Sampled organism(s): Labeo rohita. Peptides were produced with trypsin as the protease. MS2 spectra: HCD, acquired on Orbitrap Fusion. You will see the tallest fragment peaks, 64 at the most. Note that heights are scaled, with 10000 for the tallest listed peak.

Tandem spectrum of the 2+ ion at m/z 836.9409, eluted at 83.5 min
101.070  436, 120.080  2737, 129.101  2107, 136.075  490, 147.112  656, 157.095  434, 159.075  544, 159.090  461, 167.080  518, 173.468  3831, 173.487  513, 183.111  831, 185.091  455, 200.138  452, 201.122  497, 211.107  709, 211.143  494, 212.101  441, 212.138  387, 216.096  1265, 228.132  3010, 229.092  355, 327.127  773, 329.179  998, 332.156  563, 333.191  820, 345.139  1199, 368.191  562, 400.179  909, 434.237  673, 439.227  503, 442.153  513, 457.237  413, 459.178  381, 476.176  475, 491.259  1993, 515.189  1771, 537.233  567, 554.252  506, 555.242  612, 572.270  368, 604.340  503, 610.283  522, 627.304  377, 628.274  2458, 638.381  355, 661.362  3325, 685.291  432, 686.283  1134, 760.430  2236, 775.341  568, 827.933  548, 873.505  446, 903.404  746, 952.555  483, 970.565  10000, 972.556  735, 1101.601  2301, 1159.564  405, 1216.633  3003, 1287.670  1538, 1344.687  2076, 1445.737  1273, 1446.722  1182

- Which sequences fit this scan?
  LNTGADMPIVGLGTWK
Conf.: 99%

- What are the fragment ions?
  129.101 is y1-H2O, 147.112 is y1, 157.095 is int(VG), 159.075 is int(TG), 159.090 is imm. W, 200.138 is a2, 211.107 is b2-NH3, 211.143 is int(PI), 216.096 is int(NT), 228.132 is b2, 329.179 is b3, 333.191 is y2, 345.139 is int(TGAD), 368.191 is b4-H2O, 434.237 is y3, 439.227 is b5-H2O, 457.237 is b5, 491.259 is y4, 554.252 is b6-H2O, 555.242 is b6-NH3, 604.340 is y5, 661.362 is y6, 685.291 is b7-H2O, 686.283 is b7-NH3, 760.430 is y7, 827.933 is parent-H2O++, 873.505 is y8, 952.555 is y9-H2O, 970.565 is y9, 1101.601 is y10, 1216.633 is y11, 1287.670 is y12, 1344.687 is y13, 1445.737 is y14

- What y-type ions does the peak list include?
  y1, y2, y3, y4, y5, y6, y7, y8, y9, y10, y11, y12, y13 and y14.